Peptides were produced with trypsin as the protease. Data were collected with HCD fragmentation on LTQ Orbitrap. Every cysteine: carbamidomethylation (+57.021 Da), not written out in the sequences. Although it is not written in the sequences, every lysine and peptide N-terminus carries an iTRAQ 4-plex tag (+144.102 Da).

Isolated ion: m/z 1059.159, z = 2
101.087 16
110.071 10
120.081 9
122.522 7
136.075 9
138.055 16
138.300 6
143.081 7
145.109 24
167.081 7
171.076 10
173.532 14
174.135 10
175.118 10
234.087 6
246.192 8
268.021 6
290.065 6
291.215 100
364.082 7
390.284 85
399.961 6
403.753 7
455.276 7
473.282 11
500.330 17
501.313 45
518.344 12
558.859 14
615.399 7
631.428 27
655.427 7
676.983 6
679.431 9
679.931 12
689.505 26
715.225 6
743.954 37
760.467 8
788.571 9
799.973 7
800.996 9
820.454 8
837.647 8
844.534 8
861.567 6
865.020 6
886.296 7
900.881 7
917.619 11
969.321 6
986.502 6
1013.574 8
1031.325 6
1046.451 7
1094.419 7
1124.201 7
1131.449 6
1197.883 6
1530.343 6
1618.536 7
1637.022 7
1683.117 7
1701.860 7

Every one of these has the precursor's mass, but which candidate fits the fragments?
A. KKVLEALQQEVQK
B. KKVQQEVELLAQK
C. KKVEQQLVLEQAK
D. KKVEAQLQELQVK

Candidate D. Counting the matched b and y ions gives 4 for A, 3 for B, 4 for C and 13 for D.

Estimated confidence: 0.99
Marked peaks: whole tag (145.109); y1 (291.215); y2 (390.284); y3-18 (500.330); y7^2 (501.313); y3 (518.344); b6^2 (558.859); b7^2 (615.399); y4 (631.428); b8^2 (679.431); b8^2 isotope (679.931); b2 (689.505); b9^2 (743.954); y5 (760.467); b3 (788.571); b4 (917.619)